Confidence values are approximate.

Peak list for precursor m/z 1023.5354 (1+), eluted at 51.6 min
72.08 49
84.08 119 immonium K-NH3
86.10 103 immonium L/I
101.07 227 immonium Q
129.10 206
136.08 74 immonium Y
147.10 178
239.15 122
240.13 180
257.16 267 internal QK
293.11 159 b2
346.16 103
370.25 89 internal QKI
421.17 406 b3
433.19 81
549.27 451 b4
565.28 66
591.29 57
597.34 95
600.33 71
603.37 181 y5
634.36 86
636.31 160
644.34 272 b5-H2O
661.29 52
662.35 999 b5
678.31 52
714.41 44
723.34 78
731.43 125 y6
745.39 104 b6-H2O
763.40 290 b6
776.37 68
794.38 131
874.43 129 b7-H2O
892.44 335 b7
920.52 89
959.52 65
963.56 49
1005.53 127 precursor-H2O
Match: YEQKITEL
Estimated confidence: confident
Monoisotopic mass: 1022.5284 Da
Cleavages seen: 6 of 7
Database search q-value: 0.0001
Protein's organism: Homo sapiens
Order not shown by the fragments: Y1-E2

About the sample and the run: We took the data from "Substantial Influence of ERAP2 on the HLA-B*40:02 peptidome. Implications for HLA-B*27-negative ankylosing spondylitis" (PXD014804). The analysed material came from Homo sapiens. Recorded for this sample: strain: HMy2.C1R transfected with HLA-B*40:02; material: B lymphoblastoid cells; extract: HLA class I-bound peptides (W6/32 immunoaffinity, acid elution). Digestion protocol: none (no protease). Acquired on Q Exactive with HCD.